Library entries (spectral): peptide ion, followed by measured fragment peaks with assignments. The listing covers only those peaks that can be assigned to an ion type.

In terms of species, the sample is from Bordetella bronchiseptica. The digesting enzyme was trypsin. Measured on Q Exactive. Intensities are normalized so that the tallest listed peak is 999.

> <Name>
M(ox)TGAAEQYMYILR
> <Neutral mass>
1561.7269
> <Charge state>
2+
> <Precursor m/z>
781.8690
1) 249.090 <999> <b2>
2) 175.119 <868> <y1>
3) 136.076 <543> <imm. Y>
4) 1186.584 <484> <y9>
5) 986.504 <469> <y7>
6) 1115.560 <462> <y8>
7) 858.457 <429> <y6>
8) 1314.659 <426> <y11>
9) 564.350 <357> <y4>
10) 221.095 <347> <a2>
11) 695.392 <293> <y5>
12) 288.203 <282> <y2>
13) 306.111 <268> <b3>
14) 185.092 <262> <b2-CH4SO>
15) 1257.632 <218> <y10>
16) 101.071 <200> <imm. Q>
17) 102.055 <195> <imm. E>
18) 377.148 <179> <b4>
19) 401.285 <153> <y3>
20) 158.092 <150> <y1-NH3>
Estimated probability: 0.99

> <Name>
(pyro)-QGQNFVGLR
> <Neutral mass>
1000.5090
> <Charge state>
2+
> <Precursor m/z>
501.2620
1) 345.225 <999> <y3>
2) 120.081 <630> <imm. F>
3) 444.293 <629> <y4>
4) 175.119 <527> <y1>
5) 297.120 <431> <b3>
6) 101.071 <253> <imm. Q>
7) 591.365 <247> <y5>
8) 705.405 <200> <y6>
9) 158.092 <194> <y1-NH3>
10) 186.087 <191> <internal-GQ>
11) 558.230 <180> <b5>
12) 169.061 <159> <b2>
13) 411.163 <134> <b4>
14) 143.118 <133> <internal-GL-CO>
15) 171.113 <99> <internal-GL>
16) 288.202 <96> <y2>
17) 394.136 <95> <b4-NH3>
18) 141.066 <81> <a2>
Estimated probability: 0.99

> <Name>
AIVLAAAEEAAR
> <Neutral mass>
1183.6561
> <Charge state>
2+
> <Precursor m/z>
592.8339
1) 185.128 <999> <b2>
2) 157.133 <770> <a2>
3) 788.386 <609> <y8>
4) 175.119 <564> <y1>
5) 284.196 <492> <b3>
6) 717.351 <461> <y7>
7) 901.473 <402> <y9>
8) 102.055 <243> <imm. E>
9) 646.312 <239> <y6>
10) 1000.538 <154> <y10>
11) 256.165 <109> <internal-LAA>
12) 446.235 <96> <y4>
13) 158.092 <95> <y1-NH3>
14) 317.190 <89> <y3>
15) 575.277 <88> <y5>
Estimated probability: 0.99

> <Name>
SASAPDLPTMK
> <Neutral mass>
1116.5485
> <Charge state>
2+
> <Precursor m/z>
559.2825
1) 131.082 <999> <a2>
2) 159.077 <700> <b2>
3) 228.098 <678> <b3-H2O>
4) 476.254 <594> <y4>
5) 801.420 <452> <y7>
6) 589.338 <299> <y5>
7) 213.087 <277> <internal-PD>
8) 246.109 <260> <b3>
9) 129.103 <250> <y1-H2O>
10) 147.113 <160> <y1>
11) 299.135 <134> <b4-H2O>
12) 401.213 <120> <y7++>
13) 278.154 <114> <y2>
14) 959.484 <105> <y9>
15) 326.172 <104> <internal-PDL>
16) 704.362 <100> <y6>
17) 104.053 <98> <imm. M>
18) 130.087 <96> <y1-NH3>
19) 458.243 <92> <y4-H2O>
20) 199.108 <83> <internal-PT>
21) 185.093 <80> <internal-PD-CO>
22) 181.097 <63> <internal-PT-H2O>
23) 330.149 <55> <internal-PTM>
24) 141.066 <53> <b2-H2O>
25) 312.136 <48> <internal-PTM-H2O>
26) 379.202 <45> <y3>
27) 171.113 <44> <internal-PT-CO>
28) 872.452 <37> <y8>
29) 655.316 <36> <internal-PDLPTM>
Estimated probability: 0.99

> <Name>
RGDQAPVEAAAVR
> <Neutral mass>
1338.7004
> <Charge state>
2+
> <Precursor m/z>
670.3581
1) 175.119 <999> <y1>
2) 661.847 <700> <p-NH3++>
3) 329.157 <688> <b3>
4) 1011.557 <290> <y10>
5) 158.093 <219> <y1-NH3>
6) 853.414 <202> <b8>
7) 812.460 <197> <y8>
8) 1165.604 <187> <b12>
9) 487.298 <182> <y5>
10) 1183.612 <165> <y12>
11) 112.088 <156> <imm. R-NH3>
12) 528.253 <156> <b5>
13) 157.109 <147> <y1-H2O>
14) 101.072 <143> <imm. Q>
15) 995.500 <134> <b10>
16) 1066.541 <124> <b11>
17) 312.130 <119> <b3-NH3>
18) 825.421 <108> <a8>
19) 883.499 <108> <y9>
20) 498.243 <106> <b10++>
21) 257.162 <100> <y2-NH3>
22) 102.056 <92> <imm. E>
Estimated probability: 0.99